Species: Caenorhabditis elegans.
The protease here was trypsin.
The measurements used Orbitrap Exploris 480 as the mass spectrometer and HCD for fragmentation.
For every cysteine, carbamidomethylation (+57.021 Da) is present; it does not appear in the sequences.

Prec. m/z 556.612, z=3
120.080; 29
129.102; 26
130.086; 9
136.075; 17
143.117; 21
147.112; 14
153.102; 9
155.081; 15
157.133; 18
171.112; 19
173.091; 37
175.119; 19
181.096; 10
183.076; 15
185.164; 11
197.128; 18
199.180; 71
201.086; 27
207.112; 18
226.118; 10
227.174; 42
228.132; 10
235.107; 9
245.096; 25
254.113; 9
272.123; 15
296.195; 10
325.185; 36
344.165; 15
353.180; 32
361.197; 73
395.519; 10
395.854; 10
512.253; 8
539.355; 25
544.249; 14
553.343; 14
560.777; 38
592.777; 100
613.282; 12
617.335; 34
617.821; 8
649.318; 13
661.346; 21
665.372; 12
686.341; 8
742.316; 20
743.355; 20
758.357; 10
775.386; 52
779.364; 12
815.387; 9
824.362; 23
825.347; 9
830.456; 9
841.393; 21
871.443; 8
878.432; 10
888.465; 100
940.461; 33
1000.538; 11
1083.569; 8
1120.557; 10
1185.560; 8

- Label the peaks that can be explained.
  592.777 y9^2+, 361.197 y2, 560.777 y9-CH4SO^2+, 173.091 a2, 940.461 y7, 353.180 b4-H2O, 201.086 b2, 824.362 y6-NH3, 841.393 y6, 175.119 y1, 272.123 b3, 344.165 int PM(ox)V, 183.076 b2-H2O, 544.249 y8^2+, 649.318 y10^2+, 613.282 y4, 254.113 b3-H2O, 512.253 y8-CH4SO^2+

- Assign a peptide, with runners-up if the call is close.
  EAAVIPM(ox)VVEHDWR, probability 99%